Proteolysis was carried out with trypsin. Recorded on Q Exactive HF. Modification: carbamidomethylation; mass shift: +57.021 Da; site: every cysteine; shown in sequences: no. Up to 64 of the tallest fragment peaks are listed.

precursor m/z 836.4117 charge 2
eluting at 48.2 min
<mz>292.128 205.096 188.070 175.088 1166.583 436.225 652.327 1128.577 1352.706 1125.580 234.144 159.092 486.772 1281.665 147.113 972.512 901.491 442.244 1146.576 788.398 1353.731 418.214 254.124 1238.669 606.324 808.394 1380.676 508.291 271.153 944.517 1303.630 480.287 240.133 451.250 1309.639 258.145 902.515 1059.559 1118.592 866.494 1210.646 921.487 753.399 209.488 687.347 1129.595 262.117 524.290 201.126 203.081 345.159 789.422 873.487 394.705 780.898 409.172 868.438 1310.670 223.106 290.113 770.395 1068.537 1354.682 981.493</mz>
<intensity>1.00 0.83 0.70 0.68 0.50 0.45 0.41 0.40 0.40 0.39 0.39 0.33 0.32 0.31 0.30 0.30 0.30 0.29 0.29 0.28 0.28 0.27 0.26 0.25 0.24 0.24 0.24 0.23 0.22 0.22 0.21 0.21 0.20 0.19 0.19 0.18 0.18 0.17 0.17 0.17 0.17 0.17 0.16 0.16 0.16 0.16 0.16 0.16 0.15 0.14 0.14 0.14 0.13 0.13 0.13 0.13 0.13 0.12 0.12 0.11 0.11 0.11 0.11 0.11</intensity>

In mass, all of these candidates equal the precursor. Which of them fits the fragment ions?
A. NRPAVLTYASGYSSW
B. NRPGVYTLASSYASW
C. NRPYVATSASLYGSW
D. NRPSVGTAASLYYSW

Choice B (NRPGVYTLASSYASW).

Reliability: 0.99
What each peak is: 205.096 is y1 | 292.128 is y2 | 271.153 is b2 | 524.290 is b5 | 687.347 is b6 | 788.398 is b7 | 394.705 is b7^2 | 901.491 is b8 | 451.250 is b8^2 | 972.512 is b9 | 486.772 is b9^2 | 1059.559 is b10 | 1146.576 is b11 | 1309.639 is b12 | 1380.676 is b13 | 345.159 is y3-H2O | 254.124 is b2-NH3 | 770.395 is b7-H2O | 442.244 is b8-H2O^2 | 1128.577 is b11-H2O | 873.487 is a8 | 1118.592 is a11 | 409.172 is internal-ASSY | 159.092 is W immonium